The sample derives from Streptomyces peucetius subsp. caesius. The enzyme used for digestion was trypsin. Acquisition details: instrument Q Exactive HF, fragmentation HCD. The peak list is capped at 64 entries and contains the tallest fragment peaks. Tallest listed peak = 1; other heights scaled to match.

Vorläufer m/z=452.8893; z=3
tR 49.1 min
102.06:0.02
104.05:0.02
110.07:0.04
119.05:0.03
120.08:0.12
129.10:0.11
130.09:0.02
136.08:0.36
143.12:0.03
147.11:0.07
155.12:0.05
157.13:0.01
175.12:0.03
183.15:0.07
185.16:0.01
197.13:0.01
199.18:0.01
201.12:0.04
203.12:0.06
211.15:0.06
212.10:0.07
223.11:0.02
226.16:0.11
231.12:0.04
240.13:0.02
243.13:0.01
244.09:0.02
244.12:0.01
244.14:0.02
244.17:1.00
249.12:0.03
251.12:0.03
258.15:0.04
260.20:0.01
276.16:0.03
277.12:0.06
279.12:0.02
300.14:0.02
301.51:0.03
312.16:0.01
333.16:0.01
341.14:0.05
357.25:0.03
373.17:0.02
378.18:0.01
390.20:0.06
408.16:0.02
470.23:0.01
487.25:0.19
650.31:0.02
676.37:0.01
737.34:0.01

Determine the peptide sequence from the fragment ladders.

At charge 3+, a precursor m/z of 452.8893 gives a neutral mass of 1355.646 Da.

y ions: C-terminus first, starting mass water plus a proton (19.018):
y1 147.11: +128.09 = K
y2 276.16: +129.05 = E
y3 390.20: +114.04 = N
y4 487.25: +97.05 = P
y5 650.31: +163.06 = Y
y6 737.34: +87.03 = S
Last y ion to MH+: 619.31 = an unassigned stretch

b series, N-terminal end first, starting from the mass of a proton (1.007):
b2 231.12: +230.11 = possibly M + V
b3 378.18: +147.06 = F

From b 378.18, y 737.34 and the neutral mass: 242.14 = possibly E + L/I, or K + N

The steps fix <gap 230.11>F<gap 242.14>SYPNEK, where a mass stands for residues that they leave open.

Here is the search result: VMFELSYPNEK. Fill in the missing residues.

230.11 = VM (calculated 230.109)
242.14 = EL (calculated 242.127)
Total: 1355.643 Da calculated, 1355.646 Da from the precursor.

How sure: 99%
Fragment annotation:
102.06	immonium E
104.05	immonium M
120.08	immonium F
129.10	y1-H2O
130.09	y1-NH3
136.08	immonium Y
147.11	y1
203.12	a2
231.12	b2
258.15	y2-H2O
276.16	y2
341.14	internal PNE
373.17	y3-NH3
378.18	b3
390.20	y3
408.16	internal MFE
470.23	y4-NH3
487.25	y4
650.31	y5
737.34	y6